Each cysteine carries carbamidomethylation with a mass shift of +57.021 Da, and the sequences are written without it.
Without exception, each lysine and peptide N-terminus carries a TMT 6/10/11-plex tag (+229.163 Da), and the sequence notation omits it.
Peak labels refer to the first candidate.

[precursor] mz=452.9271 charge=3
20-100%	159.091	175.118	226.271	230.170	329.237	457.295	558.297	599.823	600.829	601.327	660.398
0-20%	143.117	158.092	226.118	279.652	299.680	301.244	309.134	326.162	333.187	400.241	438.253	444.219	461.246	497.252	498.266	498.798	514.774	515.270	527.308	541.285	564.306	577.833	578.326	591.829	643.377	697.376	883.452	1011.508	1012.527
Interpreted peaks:
158.092: y1-NH3
159.091: imm W
175.118: y1
226.118: internal PQ
230.170: cleaved tag
279.652: y5^2
301.244: a1
329.237: b1
333.187: y3
400.241: b4^2
444.219: y4-NH3
457.295: b2
461.246: y4
514.774: y8^2
558.297: y5
591.829: b8^2
643.377: b3
697.376: y6-NH3
883.452: y7-NH3
1011.508: y8-NH3
Rank 1: VQWRPQGTR
P(correct): 0.99
Close rivals: n/a
Monoisotopic mass: 1355.7625 Da
Share of listed intensity explained: 58%
Bonds covered: 7 of 8
From protein: Neural cell adhesion molecule L1 (L1CAM, P32004)
Residues: 752-760
Species: Homo sapiens
Precursor neutral mass: 1355.759 Da

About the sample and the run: The material is from Homo sapiens. Sample details: strain: SaOS-2; material: osteosarcoma cells; tmt mix: MST4 overexpression and empty vector control, three replicates each. Enzyme: trypsin. Peptides were fragmented with HCD and the spectra were recorded on Orbitrap Fusion.